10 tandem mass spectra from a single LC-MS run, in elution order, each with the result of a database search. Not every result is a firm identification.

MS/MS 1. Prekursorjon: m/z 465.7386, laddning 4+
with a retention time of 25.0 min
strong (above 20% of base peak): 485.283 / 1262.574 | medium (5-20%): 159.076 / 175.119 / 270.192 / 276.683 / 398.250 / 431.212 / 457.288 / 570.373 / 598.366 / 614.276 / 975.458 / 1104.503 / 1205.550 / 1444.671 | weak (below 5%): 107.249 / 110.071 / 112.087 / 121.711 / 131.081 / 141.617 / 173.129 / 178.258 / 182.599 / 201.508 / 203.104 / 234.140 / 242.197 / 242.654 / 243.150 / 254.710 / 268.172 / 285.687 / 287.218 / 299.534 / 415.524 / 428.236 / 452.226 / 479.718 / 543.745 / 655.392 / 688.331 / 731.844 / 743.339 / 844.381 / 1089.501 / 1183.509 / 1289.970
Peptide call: RLQSIGTENTE(cam)ENRR
Assignment confidence: 35%
Also possible: RLQSIGTENTEE(cam)NRR (prob. 35%); another sequence or form (prob. 30%)
The fragments leave the site open.
Matched peaks, assuming the first: 112.087 = immonium R-NH3; 131.081 = internal GT-CO; 159.076 = internal GT; 175.119 = y1; 234.140 = b4-H2O²⁺; 242.197 = a2; 270.192 = b2; 398.250 = b3; 428.236 = y3-NH3; 431.212 = y6²⁺; 457.288 = a4; 479.718 = y7-NH3²⁺; 485.283 = b4; 543.745 = y8-H2O²⁺; 570.373 = a5; 598.366 = b5; 655.392 = b6; 688.331 = y11²⁺; 731.844 = y12²⁺; 743.339 = y5-NH3; 975.458 = y7; 1104.503 = y8; 1205.550 = y9; 1262.574 = y10; 1444.671 = y12-H2O

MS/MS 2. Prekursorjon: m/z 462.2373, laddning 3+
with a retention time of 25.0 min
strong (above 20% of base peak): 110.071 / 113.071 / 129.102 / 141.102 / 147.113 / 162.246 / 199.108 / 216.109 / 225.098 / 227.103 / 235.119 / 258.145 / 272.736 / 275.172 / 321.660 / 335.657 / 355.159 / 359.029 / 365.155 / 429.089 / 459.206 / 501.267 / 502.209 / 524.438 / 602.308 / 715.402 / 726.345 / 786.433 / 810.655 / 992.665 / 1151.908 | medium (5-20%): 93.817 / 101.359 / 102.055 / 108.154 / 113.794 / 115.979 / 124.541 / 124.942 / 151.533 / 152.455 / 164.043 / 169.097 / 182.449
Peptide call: (carb)-PHSHPALTPEQK
Assignment confidence: 65%
Also possible: another sequence or form (prob. 35%)
Matched peaks: 102.055 = immonium E; 110.071 = immonium H; 113.071 = a1; 129.102 = y1-H2O; 147.113 = y1; 258.145 = y2-NH3; 275.172 = y2; 335.657 = b6²⁺; 355.159 = internal PEQ; 365.155 = b3; 459.206 = internal HSHP; 501.267 = y4; 502.209 = b4; 602.308 = y5; 715.402 = y6; 786.433 = y7

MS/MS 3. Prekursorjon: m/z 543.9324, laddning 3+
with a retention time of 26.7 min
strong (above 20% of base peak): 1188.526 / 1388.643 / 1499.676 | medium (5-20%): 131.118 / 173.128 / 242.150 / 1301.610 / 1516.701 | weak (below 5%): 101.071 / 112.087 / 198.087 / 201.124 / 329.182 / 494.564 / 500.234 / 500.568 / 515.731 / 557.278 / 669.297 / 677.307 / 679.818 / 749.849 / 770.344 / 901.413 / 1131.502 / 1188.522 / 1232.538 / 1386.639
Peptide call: LQSIGTENTEEN(-nh3)RR
Assignment confidence: 70%
Also possible: another sequence or form (prob. 30%)
Matched peaks: 101.071 = immonium Q; 112.087 = immonium R-NH3; 173.128 = internal SI-CO; 201.124 = internal SI; 242.150 = b2; 329.182 = b3; 515.731 = y8²⁺; 557.278 = y4; 669.297 = y5-NH3; 749.849 = y13-H2O²⁺; 770.344 = y6-NH3; 901.413 = y7; 1131.502 = y9; 1188.526 = y10; 1301.610 = y11; 1388.643 = y12; 1499.676 = y13-NH3; 1516.701 = y13

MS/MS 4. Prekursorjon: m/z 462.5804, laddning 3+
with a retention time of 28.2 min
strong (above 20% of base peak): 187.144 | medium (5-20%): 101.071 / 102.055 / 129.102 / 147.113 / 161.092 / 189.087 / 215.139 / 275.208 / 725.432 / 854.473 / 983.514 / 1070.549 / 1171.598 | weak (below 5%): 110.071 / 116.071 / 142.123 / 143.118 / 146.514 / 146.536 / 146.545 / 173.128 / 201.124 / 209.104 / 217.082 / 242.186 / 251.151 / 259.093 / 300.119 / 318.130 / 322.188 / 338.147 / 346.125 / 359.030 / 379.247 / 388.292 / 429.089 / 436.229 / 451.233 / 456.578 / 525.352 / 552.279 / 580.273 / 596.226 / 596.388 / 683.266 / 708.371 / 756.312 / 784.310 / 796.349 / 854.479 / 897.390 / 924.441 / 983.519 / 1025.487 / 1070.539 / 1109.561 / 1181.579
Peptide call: TLTSEEEAHLKK
Assignment confidence: 99%
Also possible: n/a
Matched peaks: 102.055 = immonium E; 110.071 = immonium H; 129.102 = y1-H2O; 147.113 = y1; 161.092 = internal TS-CO; 187.144 = a2; 189.087 = internal TS; 209.104 = internal AH; 215.139 = b2; 217.082 = internal SE; 242.186 = internal LK; 251.151 = internal HL; 259.093 = internal EE; 275.208 = y2; 300.119 = internal TSE-H2O; 318.130 = internal TSE; 322.188 = internal AHL; 338.147 = internal EAH; 346.125 = internal SEE; 379.247 = internal HLK; 388.292 = y3; 451.233 = internal EAHL; 456.578 = precursor-H2O³⁺; 525.352 = y4; 596.388 = y5; 725.432 = y6; 854.473 = y7; 983.514 = y8; 1070.549 = y9; 1171.598 = y10

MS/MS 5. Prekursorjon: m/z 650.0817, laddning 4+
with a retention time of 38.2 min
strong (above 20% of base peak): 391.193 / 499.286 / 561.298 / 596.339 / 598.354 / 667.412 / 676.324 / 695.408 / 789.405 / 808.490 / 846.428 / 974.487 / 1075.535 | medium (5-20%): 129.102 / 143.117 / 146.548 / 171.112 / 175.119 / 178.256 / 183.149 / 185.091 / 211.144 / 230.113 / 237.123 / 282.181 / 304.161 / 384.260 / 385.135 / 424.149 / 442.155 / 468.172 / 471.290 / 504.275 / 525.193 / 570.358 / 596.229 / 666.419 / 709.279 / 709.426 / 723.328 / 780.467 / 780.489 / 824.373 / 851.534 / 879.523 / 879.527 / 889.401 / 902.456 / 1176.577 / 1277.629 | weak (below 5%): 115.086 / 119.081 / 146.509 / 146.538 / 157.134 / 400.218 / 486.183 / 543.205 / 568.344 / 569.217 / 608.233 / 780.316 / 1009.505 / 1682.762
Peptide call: VDKGVVPLAGT(-h2o)DGETTTQGLDGLSER
Assignment confidence: 55%
Also possible: VDKGVVPLAGTDGET(-h2o)TTQGLDGLSER (prob. 10%); VDKGVVPLAGTDGE(-h2o)TTTQGLDGLSER (prob. 10%); another sequence or form (prob. 25%)
The fragments leave the site open.
Matched peaks, assuming the first: 143.117 = internal GL-CO; 171.112 = internal GL; 175.119 = y1; 183.149 = internal PL-CO; 211.144 = internal PL; 230.113 = internal TQ; 282.181 = internal PLA; 304.161 = y2; 384.260 = internal KGVV; 385.135 = internal T(-h2o)DGE; 391.193 = y3; 400.218 = b4; 471.290 = a5; 499.286 = b5; 504.275 = y4; 561.298 = y5; 570.358 = a6; 598.354 = b6; 667.412 = a7; 676.324 = y6; 695.408 = b7; 789.405 = y7; 808.490 = b8; 846.428 = y8; 851.534 = a9; 879.527 = b9; 974.487 = y9; 1075.535 = y10; 1176.577 = y11; 1277.629 = y12

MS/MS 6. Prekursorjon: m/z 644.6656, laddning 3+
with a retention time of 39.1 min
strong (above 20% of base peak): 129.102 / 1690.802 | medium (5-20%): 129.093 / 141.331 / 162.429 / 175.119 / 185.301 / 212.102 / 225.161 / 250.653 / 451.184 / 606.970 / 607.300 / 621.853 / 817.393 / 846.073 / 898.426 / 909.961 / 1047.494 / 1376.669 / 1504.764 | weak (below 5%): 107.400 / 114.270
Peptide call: LKGEMMDLQH(cam)GSLFLR
Assignment confidence: 15%
Also possible: LKGE(cam)MMDLQHGSLFLR (prob. 5%); LK(cam)GEMMDLQHGSLFLR (prob. 5%); LKGEMMD(cam)LQHGSLFLR (prob. 5%); another sequence or form (prob. 70%)
The fragments leave the site open.
Matched peaks, assuming the first: 175.119 = y1; 225.161 = b2-NH3; 606.970 = y15³⁺; 607.300 = y15³⁺ isotope; 817.393 = y13²⁺; 909.961 = y15²⁺; 1504.764 = y12; 1690.802 = y14

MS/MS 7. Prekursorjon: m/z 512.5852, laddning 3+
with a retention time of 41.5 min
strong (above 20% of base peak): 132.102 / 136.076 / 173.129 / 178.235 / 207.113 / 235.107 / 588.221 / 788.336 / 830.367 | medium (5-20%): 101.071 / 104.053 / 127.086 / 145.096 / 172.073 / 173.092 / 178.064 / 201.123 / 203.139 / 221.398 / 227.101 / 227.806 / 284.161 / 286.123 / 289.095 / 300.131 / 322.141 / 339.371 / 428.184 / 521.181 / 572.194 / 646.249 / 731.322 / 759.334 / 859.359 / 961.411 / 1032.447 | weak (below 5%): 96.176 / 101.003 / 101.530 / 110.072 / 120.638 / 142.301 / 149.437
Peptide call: YSHEEIAMATVTAL
Assignment confidence: 99%
Also possible: n/a
Matched peaks: 104.053 = immonium M; 110.072 = immonium H; 132.102 = y1; 136.076 = immonium Y; 203.139 = y2; 646.249 = b5; 759.334 = b6; 830.367 = b7; 961.411 = b8; 1032.447 = b9

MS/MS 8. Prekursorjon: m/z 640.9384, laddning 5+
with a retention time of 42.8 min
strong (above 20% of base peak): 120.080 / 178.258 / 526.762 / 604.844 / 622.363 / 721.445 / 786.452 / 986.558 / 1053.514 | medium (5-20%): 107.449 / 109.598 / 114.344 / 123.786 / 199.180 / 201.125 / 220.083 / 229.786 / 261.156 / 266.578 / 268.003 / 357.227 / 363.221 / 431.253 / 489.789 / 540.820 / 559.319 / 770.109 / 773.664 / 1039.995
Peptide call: RTVPPAVTGVTFLSGGQSEEEASINLNAINK via the M+1 peak
Assignment confidence: 90%
Also possible: n/a
Matched peaks: 120.080 = immonium F; 201.125 = internal TV; 261.156 = y2; 357.227 = b3; 431.253 = b9-H2O²⁺; 489.789 = b10²⁺; 559.319 = y5; 604.844 = b12-H2O²⁺; 622.363 = b6; 721.445 = b7; 786.452 = y7; 986.558 = y9

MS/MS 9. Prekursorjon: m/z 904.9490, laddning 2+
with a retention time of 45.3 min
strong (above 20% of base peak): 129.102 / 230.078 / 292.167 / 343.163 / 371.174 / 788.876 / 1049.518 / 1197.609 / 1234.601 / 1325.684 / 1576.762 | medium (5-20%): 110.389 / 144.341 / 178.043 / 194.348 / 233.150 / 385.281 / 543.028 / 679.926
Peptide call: YKAISEELDNALNDIT
Assignment confidence: 90%
Also possible: n/a
Matched peaks: 233.150 = y2; 292.167 = b2; 343.163 = internal LDN; 788.876 = b14²⁺; 1049.518 = b9; 1234.601 = b11; 1576.762 = b14

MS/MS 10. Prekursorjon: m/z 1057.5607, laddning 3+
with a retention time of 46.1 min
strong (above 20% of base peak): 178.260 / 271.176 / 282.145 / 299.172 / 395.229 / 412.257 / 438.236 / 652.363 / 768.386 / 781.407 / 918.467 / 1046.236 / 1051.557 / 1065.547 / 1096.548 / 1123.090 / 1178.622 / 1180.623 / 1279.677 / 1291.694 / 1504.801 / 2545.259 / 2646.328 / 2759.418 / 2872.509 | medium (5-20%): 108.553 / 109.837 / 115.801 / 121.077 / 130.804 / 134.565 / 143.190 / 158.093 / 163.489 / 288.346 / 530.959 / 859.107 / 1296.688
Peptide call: (cam)-QLLLTADDRVNPC(cam)IGGVILFHETLYQK
Assignment confidence: 45%
Also possible: another sequence or form (prob. 55%)
Matched peaks: 158.093 = a1; 271.176 = a2; 282.145 = b2-NH3; 299.172 = b2; 395.229 = b3-NH3; 412.257 = b3; 438.236 = y3; 652.363 = y5; 768.386 = b13-H2O²⁺; 781.407 = y6; 918.467 = y7; 1051.557 = precursor-H2O³⁺; 1065.547 = y8; 1178.622 = y9; 1279.677 = b11-NH3; 1291.694 = y10; 1296.688 = b11; 1504.801 = y13; 2545.259 = y22; 2646.328 = y23; 2759.418 = y24; 2872.509 = y25

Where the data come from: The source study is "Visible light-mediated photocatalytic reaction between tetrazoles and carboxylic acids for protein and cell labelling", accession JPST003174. Experimental condition: material: aldolase protein. Proteins were cut into peptides with trypsin. Tandem mass spectra were obtained by HCD.